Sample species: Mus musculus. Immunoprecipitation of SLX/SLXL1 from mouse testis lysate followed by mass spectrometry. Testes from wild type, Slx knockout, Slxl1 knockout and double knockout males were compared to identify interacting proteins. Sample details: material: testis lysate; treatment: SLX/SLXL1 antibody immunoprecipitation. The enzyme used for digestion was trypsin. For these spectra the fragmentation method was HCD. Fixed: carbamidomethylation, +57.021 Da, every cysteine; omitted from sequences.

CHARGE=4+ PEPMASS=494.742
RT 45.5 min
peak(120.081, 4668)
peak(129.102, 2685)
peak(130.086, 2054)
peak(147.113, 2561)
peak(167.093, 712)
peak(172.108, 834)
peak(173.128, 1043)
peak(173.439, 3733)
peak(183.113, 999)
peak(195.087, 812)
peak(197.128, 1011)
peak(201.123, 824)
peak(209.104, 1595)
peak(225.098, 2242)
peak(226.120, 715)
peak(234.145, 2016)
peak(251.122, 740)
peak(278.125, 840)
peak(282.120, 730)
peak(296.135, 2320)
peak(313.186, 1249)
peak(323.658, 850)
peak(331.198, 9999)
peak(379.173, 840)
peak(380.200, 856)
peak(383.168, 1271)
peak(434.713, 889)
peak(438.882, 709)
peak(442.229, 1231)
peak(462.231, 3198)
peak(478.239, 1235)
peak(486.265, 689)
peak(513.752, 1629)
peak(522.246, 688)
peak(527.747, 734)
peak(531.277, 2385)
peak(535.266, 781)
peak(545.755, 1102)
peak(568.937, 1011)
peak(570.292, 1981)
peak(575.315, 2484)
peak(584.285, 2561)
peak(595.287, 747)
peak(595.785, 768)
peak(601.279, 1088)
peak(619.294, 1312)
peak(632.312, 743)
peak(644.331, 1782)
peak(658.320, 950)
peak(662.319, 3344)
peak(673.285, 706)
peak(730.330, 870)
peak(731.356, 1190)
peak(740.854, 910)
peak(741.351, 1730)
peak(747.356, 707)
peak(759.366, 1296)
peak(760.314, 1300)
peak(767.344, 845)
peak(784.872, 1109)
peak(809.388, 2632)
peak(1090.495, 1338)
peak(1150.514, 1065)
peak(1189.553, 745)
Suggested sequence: LSAHSPGHVSGHFMAEPSK
How sure: 99%
Not ruled out: n/a
Mods: none
Elemental formula: C86H130N26O26S
Calculated monoisotopic mass: 1974.9370 Da
Explained intensity: 62%
Backbone bonds with an ion: 11 of 18
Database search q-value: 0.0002
Taxon: Mus musculus
Precursor neutral mass: 1974.939 Da
Stretches of unproven order: L1-S2, H4-S5, P6-H8, S10-H12, A15-E16
Peaks accounted for: 331.198 = y3; 120.081 = imm F; 662.319 = y6; 129.102 = y1-H2O; 809.388 = y7; 147.113 = y1; 584.285 = b12^2+; 531.277 = y5; 296.135 = internal SAH; 225.098 = internal HS; 130.086 = y1-NH3; 234.145 = y2; 209.104 = internal AH; 1090.495 = y10; 383.168 = internal SAHS; 313.186 = y3-H2O; 478.239 = b5-H2O; 442.229 = y4-H2O; 545.755 = y10^2+; 173.128 = a2; 568.937 = y16^3+; 183.113 = b2-H2O; 740.854 = y14^2+; 278.125 = internal SAH-H2O; 379.173 = internal HSPG; 201.123 = b2; 195.087 = internal GH; 535.266 = internal PGHVSG; 595.785 = y11^2+ M+1; 595.287 = y11^2+; 632.312 = b7-H2O; 282.120 = internal SGH; 167.093 = internal GH-CO; 438.882 = b13^3+